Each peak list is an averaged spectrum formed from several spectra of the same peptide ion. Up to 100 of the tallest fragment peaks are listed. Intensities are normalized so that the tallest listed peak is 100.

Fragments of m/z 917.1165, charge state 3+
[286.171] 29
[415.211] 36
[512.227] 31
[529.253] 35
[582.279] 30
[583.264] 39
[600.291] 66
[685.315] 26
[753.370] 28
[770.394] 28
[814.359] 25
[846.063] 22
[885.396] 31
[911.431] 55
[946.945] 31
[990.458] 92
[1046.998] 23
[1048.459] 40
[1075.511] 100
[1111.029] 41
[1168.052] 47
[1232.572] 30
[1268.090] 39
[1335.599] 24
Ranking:
1) TLAENAGLSAMEIISSLYAEHASGN[Deamidated]AK: 0.99
Cleavages seen: 14 of 26
Order not shown by the fragments: T1-L2, M11-I14, S15-L17, H21-K27
Annotated peaks:
mz,ion
1075.511,y21^2+
990.458,y19^2+
600.291,b6
911.431,y17^2+
1168.052,y23^2+
1111.029,y22^2+
1048.459,y10
583.264,b6-NH3
1268.090,y25^2+
415.211,b4
529.253,b5
885.396,y9
946.945,y18^2+
512.227,b5-NH3
582.279,b6-H2O
1232.572,y24^2+
286.171,b3
770.394,b8
753.370,b8-NH3
685.315,y7
814.359,y8
1335.599,y13
1046.998,y20^2+

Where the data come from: Sample origin: Zea mays. Which fragmentation method? CID.